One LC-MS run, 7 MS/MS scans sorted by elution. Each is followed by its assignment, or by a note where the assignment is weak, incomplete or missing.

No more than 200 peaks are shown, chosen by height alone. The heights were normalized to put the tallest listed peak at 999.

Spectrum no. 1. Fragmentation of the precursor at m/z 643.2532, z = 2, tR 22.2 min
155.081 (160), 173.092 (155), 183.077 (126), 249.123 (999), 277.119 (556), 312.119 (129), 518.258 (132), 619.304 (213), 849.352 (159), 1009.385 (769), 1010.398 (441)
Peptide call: unknown

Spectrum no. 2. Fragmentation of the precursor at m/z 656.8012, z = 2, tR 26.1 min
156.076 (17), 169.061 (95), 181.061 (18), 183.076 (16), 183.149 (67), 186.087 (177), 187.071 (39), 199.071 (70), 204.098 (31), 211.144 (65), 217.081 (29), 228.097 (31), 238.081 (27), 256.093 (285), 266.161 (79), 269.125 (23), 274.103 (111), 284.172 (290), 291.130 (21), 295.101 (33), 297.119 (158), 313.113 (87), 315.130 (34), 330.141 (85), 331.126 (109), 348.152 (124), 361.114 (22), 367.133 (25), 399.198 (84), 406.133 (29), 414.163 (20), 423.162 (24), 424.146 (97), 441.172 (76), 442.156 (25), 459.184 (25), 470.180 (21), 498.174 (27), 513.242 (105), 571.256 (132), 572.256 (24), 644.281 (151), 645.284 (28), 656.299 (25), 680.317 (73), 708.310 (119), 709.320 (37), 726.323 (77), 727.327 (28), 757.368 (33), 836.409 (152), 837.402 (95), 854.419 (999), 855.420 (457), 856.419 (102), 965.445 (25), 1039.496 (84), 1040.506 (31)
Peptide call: GSEGQPLMNDHK
Posterior probability: 99%
Precursor error: +0.1 ppm
Bond coverage: 8 of 11
Residues the ladder does not order: G1-E3, H11-K12
Identified fragments:
284.172,y2+ +HK
399.198,y3+ +D
513.242,y4+ +N
644.281,y5+ +M
757.368,y6+ +L
854.419,y7+ +P
1039.496,y9+ +GQ
274.103,b3+ +GSE
331.126,b4+ +G
459.184,b5+ +Q
266.161,y2-H2O+
836.409,y7-H2O+
837.402,y7-NH3+
965.445,y8-NH3+
256.093,b3-H2O+
313.113,b4-H2O+
441.172,b5-H2O+
442.156,b5-NH3+
169.061,internal EG-H2O
183.149,internal PL-CO
186.087,internal GQ
187.071,internal EG
199.071,internal SE-H2O
211.144,internal PL
217.081,internal SE
297.119,internal EGQ-H2O
315.130,internal EGQ
367.133,internal NDH
498.174,internal MNDH
571.256,internal PLMND
708.310,internal PLMNDH
572.256,internal PLMND 13C
645.284,y5+ 13C
709.320,internal PLMNDH 13C
855.420,y7+ 13C
856.419,y7+ 13C2
1040.506,y9+ 13C

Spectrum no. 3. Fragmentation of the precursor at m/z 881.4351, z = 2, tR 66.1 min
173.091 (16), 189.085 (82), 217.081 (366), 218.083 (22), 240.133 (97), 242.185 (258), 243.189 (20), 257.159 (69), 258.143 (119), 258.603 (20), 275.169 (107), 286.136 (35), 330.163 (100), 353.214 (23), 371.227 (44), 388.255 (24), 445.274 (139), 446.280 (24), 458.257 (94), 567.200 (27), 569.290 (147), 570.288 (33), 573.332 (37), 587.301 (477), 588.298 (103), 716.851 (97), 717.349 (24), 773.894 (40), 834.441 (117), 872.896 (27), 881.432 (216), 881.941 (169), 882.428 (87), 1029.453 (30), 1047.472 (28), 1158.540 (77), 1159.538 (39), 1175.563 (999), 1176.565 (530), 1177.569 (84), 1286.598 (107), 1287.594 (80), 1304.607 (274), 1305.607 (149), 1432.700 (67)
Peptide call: not identified

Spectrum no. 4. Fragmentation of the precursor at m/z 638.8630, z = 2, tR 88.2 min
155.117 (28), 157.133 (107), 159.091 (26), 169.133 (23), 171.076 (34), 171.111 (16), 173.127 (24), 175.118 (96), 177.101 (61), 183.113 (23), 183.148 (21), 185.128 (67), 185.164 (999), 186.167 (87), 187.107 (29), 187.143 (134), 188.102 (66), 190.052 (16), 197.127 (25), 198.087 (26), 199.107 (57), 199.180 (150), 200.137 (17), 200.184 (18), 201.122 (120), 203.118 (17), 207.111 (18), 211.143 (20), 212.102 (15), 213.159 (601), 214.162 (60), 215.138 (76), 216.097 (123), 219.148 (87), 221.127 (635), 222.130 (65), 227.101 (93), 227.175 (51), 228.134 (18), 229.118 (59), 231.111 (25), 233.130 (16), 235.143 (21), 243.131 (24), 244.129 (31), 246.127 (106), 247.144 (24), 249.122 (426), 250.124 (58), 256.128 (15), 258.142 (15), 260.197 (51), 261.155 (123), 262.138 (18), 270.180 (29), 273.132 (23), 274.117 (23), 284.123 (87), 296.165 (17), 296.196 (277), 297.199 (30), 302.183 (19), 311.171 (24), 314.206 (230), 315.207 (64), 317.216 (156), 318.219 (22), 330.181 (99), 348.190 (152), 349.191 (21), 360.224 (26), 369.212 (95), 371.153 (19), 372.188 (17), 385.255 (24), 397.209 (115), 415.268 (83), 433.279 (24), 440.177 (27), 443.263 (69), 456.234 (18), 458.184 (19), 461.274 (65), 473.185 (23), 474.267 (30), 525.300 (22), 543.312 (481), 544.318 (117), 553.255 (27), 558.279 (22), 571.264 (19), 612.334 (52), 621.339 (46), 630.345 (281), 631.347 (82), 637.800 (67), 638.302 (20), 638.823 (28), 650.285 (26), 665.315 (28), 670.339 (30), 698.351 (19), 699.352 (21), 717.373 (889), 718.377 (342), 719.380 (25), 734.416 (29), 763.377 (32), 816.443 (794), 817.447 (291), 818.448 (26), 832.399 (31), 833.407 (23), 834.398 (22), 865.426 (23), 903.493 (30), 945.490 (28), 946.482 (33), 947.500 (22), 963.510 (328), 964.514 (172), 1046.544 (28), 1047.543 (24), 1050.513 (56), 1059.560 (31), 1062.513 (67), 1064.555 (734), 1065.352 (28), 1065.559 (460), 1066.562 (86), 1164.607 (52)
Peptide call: not identified

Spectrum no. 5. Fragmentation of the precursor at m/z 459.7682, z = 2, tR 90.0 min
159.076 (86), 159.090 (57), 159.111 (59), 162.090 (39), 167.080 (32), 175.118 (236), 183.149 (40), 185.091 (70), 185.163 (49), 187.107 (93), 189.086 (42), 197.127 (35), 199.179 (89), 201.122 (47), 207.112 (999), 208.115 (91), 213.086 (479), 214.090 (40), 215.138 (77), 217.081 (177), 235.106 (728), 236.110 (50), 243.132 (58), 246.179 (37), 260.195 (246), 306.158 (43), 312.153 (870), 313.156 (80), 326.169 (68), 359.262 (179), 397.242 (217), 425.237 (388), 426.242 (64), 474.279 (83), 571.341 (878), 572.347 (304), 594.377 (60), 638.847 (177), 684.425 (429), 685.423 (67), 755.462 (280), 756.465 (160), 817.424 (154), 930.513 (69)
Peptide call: YALPDVIK
Posterior probability: 85%
Other candidates: something unlisted, probability 15%
Precursor error: -0.4 ppm
Bond coverage: 5 of 7
Residues the ladder does not order: P4-D5, I7-K8
Identified fragments:
260.195,y2+ +IK
359.262,y3+ +V
571.341,y5+ +PD
684.425,y6+ +L
755.462,y7+ +A
235.106,b2+ +YA
207.112,a2+
185.091,internal PD-CO
213.086,internal PD
312.153,internal PDV
326.169,internal LPD
425.237,internal LPDV
208.115,a2+ 13C
214.090,internal PD 13C
236.110,b2+ 13C
313.156,internal PDV 13C
426.242,internal LPDV 13C
572.347,y5+ 13C
685.423,y6+ 13C
756.465,y7+ 13C

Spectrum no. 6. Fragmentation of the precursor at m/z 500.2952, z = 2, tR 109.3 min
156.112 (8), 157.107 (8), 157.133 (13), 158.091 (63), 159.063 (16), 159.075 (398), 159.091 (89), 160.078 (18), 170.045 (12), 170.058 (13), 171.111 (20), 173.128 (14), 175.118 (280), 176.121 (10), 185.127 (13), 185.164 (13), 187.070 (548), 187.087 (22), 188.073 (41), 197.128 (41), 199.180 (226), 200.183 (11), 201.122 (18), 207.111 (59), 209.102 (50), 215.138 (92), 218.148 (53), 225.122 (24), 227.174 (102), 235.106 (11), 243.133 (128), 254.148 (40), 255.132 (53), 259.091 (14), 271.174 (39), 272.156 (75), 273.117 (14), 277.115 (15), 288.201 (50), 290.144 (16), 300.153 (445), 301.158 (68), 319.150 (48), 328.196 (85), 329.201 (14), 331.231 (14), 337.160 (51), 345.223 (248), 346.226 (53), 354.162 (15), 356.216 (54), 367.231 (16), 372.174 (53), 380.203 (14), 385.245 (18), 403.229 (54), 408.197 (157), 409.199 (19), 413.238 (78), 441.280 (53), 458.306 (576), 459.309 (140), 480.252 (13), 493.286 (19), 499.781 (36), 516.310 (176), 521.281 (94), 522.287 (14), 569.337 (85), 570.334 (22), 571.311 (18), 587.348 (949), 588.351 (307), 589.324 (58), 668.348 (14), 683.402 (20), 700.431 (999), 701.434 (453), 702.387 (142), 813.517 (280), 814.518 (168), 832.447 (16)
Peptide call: DALIAILDR
Posterior probability: 95%
Precursor error: -0.2 ppm
Bond coverage: 7 of 8
Residues the ladder does not order: D1-A2
Identified fragments:
175.118,y1+ +R
290.144,y2+ +D
403.229,y3+ +L
516.310,y4+ +I
587.348,y5+ +A
700.431,y6+ +I
813.517,y7+ +L
187.070,b2+ +DA
300.153,b3+ +L
413.238,b4+ +I
157.107,y1-H2O+
158.091,y1-NH3+
273.117,y2-NH3+
569.337,y5-H2O+
683.402,y6-NH3+
159.075,a2+
272.156,a3+
385.245,a4+
157.133,internal AL-CO
185.127,internal AL
199.180,internal LI-CO
227.174,internal LI
160.078,a2+ 13C
176.121,y1+ 13C
188.073,b2+ 13C
200.183,internal LI-CO 13C
301.158,b3+ 13C
588.351,y5+ 13C
701.434,y6+ 13C
814.518,y7+ 13C

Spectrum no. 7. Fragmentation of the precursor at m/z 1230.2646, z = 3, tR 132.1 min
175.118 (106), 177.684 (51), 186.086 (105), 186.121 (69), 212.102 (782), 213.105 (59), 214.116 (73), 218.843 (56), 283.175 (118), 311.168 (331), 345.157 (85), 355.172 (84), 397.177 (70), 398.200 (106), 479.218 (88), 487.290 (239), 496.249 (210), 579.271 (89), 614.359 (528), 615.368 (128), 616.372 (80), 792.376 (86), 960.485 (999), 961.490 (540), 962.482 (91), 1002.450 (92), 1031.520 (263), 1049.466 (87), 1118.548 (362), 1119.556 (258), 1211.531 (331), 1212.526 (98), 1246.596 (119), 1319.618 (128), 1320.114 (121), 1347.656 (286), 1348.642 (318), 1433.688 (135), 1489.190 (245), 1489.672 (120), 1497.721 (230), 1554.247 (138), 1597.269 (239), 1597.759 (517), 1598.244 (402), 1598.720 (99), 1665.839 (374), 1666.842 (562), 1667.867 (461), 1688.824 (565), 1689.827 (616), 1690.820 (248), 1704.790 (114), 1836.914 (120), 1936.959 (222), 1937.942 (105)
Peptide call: ANPNVSIQEVTGNQHYTFPMLTQSAPFNDVNVR
Posterior probability: 90%
Precursor error: -0.5 ppm
Bond coverage: 12 of 32
Residues the ladder does not order: A1-N2, P3-N4, S6-Y16, T17-F18, P19-L21, P26-D29, V30-V32
Identified fragments:
175.118,y1+ +R
487.290,y4+ +VNV
960.485,y8+
1031.520,y9+ +A
1118.548,y10+ +S
1246.596,y11+ +Q
1347.656,y12+ +T
1688.824,y15+ +PML
1936.959,y17+ +TF
1597.269,y28++
186.086,b2+ +AN
397.177,b4+ +PN
496.249,b5+ +V
479.218,b5-NH3+
311.168,internal PNV
398.200,internal PNVS
961.490,y8+ 13C
1119.556,y10+ 13C
1597.759,y28++ 13C
1689.827,y15+ 13C
1690.820,y15+ 13C2

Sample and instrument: Proteolysis: trypsin. What were the spectra measured on? Q Exactive.